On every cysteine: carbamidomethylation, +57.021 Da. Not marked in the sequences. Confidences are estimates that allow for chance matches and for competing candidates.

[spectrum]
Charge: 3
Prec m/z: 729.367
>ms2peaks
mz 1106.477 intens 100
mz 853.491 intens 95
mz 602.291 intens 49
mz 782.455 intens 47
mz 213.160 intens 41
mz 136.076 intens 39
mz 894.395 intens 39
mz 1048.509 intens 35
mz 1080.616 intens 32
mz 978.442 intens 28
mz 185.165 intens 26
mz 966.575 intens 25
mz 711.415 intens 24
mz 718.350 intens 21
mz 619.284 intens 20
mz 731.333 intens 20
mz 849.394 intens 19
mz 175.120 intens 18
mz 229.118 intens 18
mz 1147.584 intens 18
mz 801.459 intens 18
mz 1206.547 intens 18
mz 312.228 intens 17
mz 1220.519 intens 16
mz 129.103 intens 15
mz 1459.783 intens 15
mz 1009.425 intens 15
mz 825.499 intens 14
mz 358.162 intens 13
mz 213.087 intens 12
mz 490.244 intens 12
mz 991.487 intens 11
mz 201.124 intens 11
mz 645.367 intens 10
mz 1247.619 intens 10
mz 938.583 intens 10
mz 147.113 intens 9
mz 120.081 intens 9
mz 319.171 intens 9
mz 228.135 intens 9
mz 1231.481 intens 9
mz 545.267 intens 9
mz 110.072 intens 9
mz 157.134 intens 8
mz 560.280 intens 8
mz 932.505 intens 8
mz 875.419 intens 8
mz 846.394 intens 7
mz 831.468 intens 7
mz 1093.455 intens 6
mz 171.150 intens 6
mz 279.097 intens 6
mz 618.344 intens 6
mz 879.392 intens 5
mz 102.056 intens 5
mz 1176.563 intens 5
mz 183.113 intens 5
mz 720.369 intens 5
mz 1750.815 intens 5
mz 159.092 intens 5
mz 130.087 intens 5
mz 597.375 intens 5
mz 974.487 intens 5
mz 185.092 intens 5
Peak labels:
| m/z | ion |
|---|---|
| 175.120 | y1 +R |
| 319.171 | y3 +GS |
| 545.267 | y5 +PE |
| 602.291 | y6 +G |
| 731.333 | y7 +E |
| 894.395 | y8 +Y |
| 1009.425 | y9 +D |
| 1106.477 | y10 +P |
| 1220.519 | y11 +N |
| 597.375 | b5 |
| 711.415 | b6 +N |
| 782.455 | b7 +A |
| 853.491 | b8 +A |
| 966.575 | b9 +I |
| 1080.616 | b10 +N |
| 825.499 | a8 |
| 938.583 | a9 |
| 185.092 | internal-PD-CO |
| 201.124 | internal-DI-CO |
| 213.087 | internal-PD |
| 228.135 | internal-IN |
| 229.118 | internal-DI |
| 279.097 | internal-DY |
| 102.056 | imm. E |
| 136.076 | imm. Y |
Candidate: VRDIINAAINPDYEGPEGSR
Est. probability: 99%
Modifications: none | Molecular formula: C93H148N28O33 | Bonds covered: 13 of 19 | Organism: Trypanosoma brucei | Measured neutral mass: 2185.079 Da | Residues whose order the peaks leave open: V1-I5, P16-E17, G18-S19

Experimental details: Organism: Trypanosoma brucei. Recorded for this sample: material: cells; time: bloodstream form. Enzyme: trypsin. Mass spectrometer used: Q Exactive. Note that fragments of known charge are reported as if singly charged.